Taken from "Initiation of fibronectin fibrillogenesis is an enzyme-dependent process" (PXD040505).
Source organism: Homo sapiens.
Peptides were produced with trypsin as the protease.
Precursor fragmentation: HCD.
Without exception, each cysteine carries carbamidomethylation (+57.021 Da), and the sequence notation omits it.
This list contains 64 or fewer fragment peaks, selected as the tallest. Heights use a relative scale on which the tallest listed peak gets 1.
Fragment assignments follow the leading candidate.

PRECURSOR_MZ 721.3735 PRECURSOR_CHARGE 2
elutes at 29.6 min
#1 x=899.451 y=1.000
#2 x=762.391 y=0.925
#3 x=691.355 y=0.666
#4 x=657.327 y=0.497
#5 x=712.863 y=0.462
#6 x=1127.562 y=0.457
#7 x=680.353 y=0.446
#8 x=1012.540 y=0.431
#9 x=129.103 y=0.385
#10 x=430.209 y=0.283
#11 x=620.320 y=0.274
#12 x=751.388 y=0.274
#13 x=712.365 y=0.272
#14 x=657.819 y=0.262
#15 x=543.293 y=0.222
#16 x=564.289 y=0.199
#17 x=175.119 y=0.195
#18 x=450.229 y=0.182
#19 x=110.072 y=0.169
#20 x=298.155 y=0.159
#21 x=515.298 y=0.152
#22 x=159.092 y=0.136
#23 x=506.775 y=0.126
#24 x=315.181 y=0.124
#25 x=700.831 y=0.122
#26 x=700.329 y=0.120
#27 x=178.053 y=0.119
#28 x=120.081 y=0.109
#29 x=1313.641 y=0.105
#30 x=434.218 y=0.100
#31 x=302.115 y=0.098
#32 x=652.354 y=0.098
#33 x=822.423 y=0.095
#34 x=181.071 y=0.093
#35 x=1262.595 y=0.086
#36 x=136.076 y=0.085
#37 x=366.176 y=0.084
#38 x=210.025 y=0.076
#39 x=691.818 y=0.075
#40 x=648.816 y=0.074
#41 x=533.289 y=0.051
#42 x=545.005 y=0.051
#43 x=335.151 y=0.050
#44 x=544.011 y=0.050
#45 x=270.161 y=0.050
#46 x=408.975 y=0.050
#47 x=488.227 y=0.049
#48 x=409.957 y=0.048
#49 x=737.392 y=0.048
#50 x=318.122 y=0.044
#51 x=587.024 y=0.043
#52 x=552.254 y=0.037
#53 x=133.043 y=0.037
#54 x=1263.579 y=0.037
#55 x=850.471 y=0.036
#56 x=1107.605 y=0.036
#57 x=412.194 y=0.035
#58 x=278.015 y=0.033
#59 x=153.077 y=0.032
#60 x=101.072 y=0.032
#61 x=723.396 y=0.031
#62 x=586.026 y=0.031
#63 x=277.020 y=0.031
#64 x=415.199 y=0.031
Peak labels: y1 +R 175.119, y2 +C 335.151, y3 +V 434.218, y4 +V 533.289, y5 +S 620.320, y6 +A 691.355, y7 +A 762.391, y8 +H 899.451, y8++ 450.229, y9 +L 1012.540, y9++ 506.775, y10 +D 1127.562, y10++ 564.289, y11 +W 1313.641, y11++ 657.327, b2 +KW 315.181, b3 +D 430.209, b4 +L 543.293, b5 +H 680.353, b6 +A 751.388, b7 +A 822.423, b10 +SVV 1107.605, y2-NH3 318.122, y11-NH3++ 648.816, b2-NH3 298.155, b3-H2O 412.194, a4 515.298, a5 652.354, a6 723.396, prec-H2O++ 712.365, prec-NH3++ 712.863, WD internal 302.115, DLH internal 366.176, WDL internal 415.199, WDLH internal 552.254, Imm-H 110.072, Imm-C(cam) 133.043, Imm-W 159.092
Top candidate: KWDLHAASVVCR, confident, 99%
Modified residues: only the fixed ones | Chemical formula: C63H100N20O17S | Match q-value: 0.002 | Precursor neutral mass: 1440.732 Da | Residues whose order the peaks leave open: none